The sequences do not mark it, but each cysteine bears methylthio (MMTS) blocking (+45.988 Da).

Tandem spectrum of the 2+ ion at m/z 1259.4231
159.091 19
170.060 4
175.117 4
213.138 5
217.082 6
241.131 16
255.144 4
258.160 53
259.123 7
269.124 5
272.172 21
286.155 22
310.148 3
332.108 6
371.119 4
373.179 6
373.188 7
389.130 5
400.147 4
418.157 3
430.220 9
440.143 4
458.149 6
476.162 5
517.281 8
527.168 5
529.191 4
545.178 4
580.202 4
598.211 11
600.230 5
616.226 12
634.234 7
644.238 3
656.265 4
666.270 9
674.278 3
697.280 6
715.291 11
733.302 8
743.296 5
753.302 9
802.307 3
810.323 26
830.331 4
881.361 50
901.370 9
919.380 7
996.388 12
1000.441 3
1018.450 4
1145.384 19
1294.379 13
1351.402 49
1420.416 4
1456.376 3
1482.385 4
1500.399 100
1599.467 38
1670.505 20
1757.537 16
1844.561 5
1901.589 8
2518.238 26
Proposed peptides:
1) WVSEDGSSAVCGCCDAGSCSGTPR (confidence 99%)
Modifications: only the fixed ones
Formula: C94H148N28O37S8
Calculated monoisotopic mass: 2516.8326 Da
Cleavages seen: 18 of 23
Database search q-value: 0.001
Observed mass: 2516.832 Da
Order not shown by the fragments: W1-V2, E4-D5, C19-T22
Fragment ions: 175.12 is y1, 272.17 is y2, 666.27 is y6, 753.30 is y7, 810.32 is y8, 881.36 is y9, 996.39 is y10, 1145.38 is y11, 1294.38 is y12, 1351.40 is y13, 1500.40 is y14, 1599.47 is y15, 1670.51 is y16, 1757.54 is y17, 1844.56 is y18, 1901.59 is y19, 286.16 is b2, 373.19 is b3, 674.28 is b6, 919.38 is b9, 1018.45 is b10, 255.14 is y2-NH3, 1482.39 is y14-H2O, 656.27 is b6-H2O, 743.30 is b7-H2O, 830.33 is b8-H2O, 901.37 is b9-H2O, 1000.44 is b10-H2O, 258.16 is a2, 217.08 is internal-SE, 332.11 is internal-SED, 389.13 is internal-SEDG, 159.09 is imm(W)

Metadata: The origin of the sample is Acipenser baerii. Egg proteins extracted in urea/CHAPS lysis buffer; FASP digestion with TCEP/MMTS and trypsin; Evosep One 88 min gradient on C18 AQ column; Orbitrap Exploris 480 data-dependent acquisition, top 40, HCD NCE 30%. Proteins were digested with trypsin. MS used: Orbitrap Exploris 480.